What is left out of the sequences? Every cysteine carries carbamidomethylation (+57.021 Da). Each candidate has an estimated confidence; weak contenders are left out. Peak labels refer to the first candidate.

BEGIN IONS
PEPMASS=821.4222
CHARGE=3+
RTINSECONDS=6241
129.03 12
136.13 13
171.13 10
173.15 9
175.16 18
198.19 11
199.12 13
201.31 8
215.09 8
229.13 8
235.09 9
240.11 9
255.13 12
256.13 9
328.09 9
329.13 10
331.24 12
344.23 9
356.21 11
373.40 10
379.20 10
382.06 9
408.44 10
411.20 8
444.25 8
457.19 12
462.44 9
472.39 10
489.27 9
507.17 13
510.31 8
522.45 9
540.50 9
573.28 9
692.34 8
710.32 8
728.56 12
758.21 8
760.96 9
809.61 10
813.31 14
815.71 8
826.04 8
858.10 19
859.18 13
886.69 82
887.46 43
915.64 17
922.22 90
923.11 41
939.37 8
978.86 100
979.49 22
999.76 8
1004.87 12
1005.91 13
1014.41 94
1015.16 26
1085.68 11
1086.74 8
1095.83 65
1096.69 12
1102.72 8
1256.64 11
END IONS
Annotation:
mz,ion
978.86,y18 2+
1014.41,y19 2+
922.22,y17 2+
886.69,y16 2+
1095.83,y20 2+
858.10,y15 2+
175.16,y1
136.13,immonium Y
507.17,b5
255.13,b3-H2O
331.24,y2
1256.64,y10-NH3
573.28,y4
489.27,b5-H2O
815.71,precursor-H2O 3+
510.31,b11 2+
758.21,y13 2+
Proposed peptides:
1. GSQYAIAGTVAGLEALEEEIERR: 0.90
PTMs: none; Chemical formula: C105H172N30O38; Calculated mass: 2461.2449 Da; Error: -0.0 ppm; Share of listed intensity explained: 50%; Bond coverage: 11 of 22; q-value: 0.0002; Species: Mycolicibacterium smegmatis

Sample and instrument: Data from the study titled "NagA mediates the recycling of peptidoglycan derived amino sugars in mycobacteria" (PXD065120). organism=Mycolicibacterium smegmatis. Recorded for this sample: material: whole cells; medium: Middlebrook 7H9; time: mid-exponential phase (OD600 0.8); genotype: wild type. The proteins were cleaved with trypsin. Acquired on Orbitrap Fusion. MS2 resolution: low (0.5 m/z tolerance).